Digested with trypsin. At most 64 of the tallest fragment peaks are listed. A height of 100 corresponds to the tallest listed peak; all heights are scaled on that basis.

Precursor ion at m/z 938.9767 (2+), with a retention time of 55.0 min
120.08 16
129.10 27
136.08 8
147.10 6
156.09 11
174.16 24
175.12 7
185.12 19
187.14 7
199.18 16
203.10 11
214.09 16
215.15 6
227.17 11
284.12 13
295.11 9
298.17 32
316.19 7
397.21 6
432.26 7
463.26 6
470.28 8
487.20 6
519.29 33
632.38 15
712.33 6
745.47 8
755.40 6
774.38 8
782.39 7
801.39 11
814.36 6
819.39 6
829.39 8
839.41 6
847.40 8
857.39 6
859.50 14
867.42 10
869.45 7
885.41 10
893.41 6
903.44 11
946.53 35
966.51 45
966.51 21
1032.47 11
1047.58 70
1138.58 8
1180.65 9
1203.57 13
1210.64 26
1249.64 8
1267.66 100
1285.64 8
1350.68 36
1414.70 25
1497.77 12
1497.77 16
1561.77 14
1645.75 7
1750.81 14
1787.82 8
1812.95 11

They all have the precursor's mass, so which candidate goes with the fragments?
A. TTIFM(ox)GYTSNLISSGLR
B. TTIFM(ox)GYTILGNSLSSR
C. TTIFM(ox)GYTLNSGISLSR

A - TTIFM(ox)GYTSNLISSGLR.

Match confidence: firm, 99%
Peak annotations:
* 136.08 = immonium Y
* 175.12 = y1
* 203.10 = b2
* 295.11 = int FM(ox)
* 298.17 = b3-H2O
* 316.19 = b3
* 432.26 = y4
* 463.26 = b4
* 519.29 = y5
* 632.38 = y6
* 859.50 = y8
* 867.42 = b8-CH4SO
* 946.53 = y9
* 1047.58 = y10
* 1210.64 = y11
* 1249.64 = y12-H2O
* 1267.66 = y12
* 1414.70 = y13
* 1497.77 = y14-CH4SO
* 1561.77 = y14